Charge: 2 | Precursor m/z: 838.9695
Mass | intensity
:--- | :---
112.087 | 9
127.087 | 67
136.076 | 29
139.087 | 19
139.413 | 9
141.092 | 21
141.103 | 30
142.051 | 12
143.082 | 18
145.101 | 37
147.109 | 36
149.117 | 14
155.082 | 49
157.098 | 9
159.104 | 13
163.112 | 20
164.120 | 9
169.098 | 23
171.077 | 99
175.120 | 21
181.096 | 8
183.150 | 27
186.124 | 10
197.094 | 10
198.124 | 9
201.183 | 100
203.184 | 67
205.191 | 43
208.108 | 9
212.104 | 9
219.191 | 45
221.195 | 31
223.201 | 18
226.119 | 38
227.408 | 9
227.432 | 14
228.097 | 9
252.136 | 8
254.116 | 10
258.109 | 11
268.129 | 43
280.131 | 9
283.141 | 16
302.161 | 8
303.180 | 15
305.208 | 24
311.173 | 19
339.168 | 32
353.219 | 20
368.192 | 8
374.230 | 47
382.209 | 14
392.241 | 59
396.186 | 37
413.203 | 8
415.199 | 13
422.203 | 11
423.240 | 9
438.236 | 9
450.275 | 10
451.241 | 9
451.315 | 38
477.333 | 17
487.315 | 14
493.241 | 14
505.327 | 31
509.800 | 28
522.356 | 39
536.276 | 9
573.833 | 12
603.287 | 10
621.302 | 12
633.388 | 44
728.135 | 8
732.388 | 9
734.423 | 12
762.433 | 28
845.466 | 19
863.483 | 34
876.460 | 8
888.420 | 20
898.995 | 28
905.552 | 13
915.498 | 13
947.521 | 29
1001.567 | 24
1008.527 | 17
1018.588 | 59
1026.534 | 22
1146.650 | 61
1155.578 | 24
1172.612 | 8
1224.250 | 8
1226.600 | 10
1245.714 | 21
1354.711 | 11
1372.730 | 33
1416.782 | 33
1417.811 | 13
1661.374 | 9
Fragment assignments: 451.315 -> y1, 522.356 -> y2, 915.498 -> y5, 1172.612 -> y7, 392.241 -> b1, 505.327 -> b2, 633.388 -> b3, 762.433 -> b4, 863.483 -> b5, 1026.534 -> b6, 1155.578 -> b7, 1226.600 -> b8, 487.315 -> b2-H2O, 845.466 -> b5-H2O, 1008.527 -> b6-H2O, 477.333 -> a2, 136.076 -> imm Y
Rank 1: (itraq8)-SLQETYEAK(itraq8)
P(correct): 99%
Formula: C60[13C]14H121N17[15N]2O24 | Error: +0.1 ppm | Share of listed intensity explained: 19% | Bonds covered: 8 of 8 | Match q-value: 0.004 | Observed mass: 1675.924 Da | Stretches of unproven order: none

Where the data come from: Source species: Capra hircus. Enzyme: trypsin. Data were collected on Q Exactive HF.